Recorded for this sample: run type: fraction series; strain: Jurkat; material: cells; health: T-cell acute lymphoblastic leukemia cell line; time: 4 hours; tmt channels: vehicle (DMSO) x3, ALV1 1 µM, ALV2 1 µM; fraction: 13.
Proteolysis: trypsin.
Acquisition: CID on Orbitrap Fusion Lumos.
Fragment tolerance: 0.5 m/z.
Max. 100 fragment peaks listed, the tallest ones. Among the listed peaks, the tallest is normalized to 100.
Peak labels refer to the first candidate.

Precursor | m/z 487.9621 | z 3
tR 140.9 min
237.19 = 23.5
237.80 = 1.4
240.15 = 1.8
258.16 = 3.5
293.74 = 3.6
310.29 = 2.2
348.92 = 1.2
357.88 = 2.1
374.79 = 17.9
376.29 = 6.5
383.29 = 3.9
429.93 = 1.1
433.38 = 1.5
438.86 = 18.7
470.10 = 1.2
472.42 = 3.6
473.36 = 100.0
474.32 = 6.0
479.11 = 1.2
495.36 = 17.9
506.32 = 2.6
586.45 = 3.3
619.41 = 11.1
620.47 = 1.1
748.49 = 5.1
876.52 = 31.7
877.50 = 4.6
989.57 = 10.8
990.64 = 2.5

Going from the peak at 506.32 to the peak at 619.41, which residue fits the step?
Difference 113.09, in line with leucine or isoleucine (L/I) (residue mass 113.08).

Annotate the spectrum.
y2^2 (237.19), y3^2 (293.74), b3^2 (310.29), y4^2 (357.88), b4^2 (374.79), y1 (376.29), b5^2 (438.86), y2 (473.36), y2 iso1 (474.32), b6^2 (495.36), b2 (506.32), y3 (586.45), b3 (619.41), b3 iso1 (620.47), b4 (748.49), b5 (876.52), b5 iso1 (877.50), b6 (989.57), b6 iso1 (990.64)

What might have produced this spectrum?
[TMT6plex]-EFLEQLPK[TMT6plex]
Conf.: near certain